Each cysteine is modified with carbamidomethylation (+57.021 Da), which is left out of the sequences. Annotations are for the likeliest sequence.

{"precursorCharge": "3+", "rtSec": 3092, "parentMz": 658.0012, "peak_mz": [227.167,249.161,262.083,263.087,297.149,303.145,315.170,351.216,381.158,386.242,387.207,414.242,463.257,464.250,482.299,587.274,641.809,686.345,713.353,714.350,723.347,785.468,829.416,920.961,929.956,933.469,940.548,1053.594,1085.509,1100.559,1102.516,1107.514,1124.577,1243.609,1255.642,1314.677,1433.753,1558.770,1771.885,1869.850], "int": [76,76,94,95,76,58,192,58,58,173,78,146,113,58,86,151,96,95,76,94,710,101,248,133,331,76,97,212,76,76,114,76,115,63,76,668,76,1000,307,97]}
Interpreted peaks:
315.170	b3
386.242	a4
414.242	b4
587.274	y5
641.809	y10++
686.345	y6
714.350	y11-H2O++
723.347	y11++
829.416	y13++
920.961	y15-H2O++
929.956	y15++
1102.516	y9-NH3
1558.770	y12
1771.885	y14
Putative peptide: LSNVIYYNYRVPEGER
Confidence in the match: almost certain, 99%
Elemental formula: C89H134N24O27
Calculated monoisotopic mass: 1970.9850 Da
Matched intensity: 57%
Bonds covered: 8 of 15
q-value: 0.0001

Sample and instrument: The origin of the sample is Oncorhynchus mykiss. Sample details: material: posterior intestinal mucosa; treatment: Yersinia ruckeri biotype 1 (CSF007-82) bath exposure; time: 3 days post exposure; extract: FASP tryptic digest. The proteins underwent trypsin digestion. The peptides were measured on TripleTOF 5600.